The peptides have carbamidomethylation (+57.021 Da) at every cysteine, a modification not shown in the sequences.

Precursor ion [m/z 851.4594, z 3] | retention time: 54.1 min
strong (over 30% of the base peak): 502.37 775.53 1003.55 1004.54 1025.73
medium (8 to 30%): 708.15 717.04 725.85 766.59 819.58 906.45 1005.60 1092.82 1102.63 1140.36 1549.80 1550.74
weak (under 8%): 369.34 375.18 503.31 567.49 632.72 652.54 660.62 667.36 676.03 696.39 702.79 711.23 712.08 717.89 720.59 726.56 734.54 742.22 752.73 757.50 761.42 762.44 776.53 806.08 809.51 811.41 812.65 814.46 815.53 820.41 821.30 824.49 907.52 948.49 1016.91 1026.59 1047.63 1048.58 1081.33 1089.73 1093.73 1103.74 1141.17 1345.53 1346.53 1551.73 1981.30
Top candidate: CLTQPAASIHNASVVPPLEVVPPR (very strong, 99%)
Mods: only the fixed ones | Molecular formula: C113H186N32O33S | Intensity explained: 70% | Bonds covered: 13 of 23 | Protein: Uncharacterized protein (Tc00.1047053507105.50, Q4DAL7)
Marked peaks:
369.34 y3
567.49 y5
696.39 y6
809.51 y7
906.45 y8
1003.55 y9
502.37 y9^2
1102.63 y10
806.08 y15^2
1025.73 y20^2
1089.73 y21^2
1140.36 y22^2
375.18 b3
742.22 b7
632.72 b12^2
725.85 b14^2
1549.80 b15
775.53 b15^2
1092.82 b21^2
811.41 b8-H2O
667.36 b13-H2O^2
717.04 b14-H2O^2
766.59 b15-H2O^2
907.52 y8 isotope
1004.54 y9 isotope
1103.74 y10 isotope
1550.74 b15 isotope

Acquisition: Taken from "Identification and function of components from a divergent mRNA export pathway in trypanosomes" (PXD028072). Species of origin: Trypanosoma cruzi Dm28c. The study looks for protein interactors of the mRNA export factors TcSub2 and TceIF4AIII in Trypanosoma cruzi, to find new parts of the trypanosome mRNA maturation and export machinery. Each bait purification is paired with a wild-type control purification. Conditions of this sample: strain: Dm28c; genotype: wild type. The peptides come from proteins digested with trypsin. Note that the instrument was LTQ Orbitrap XL ETD. Low-resolution MS/MS; allow 0.5 m/z on fragment masses.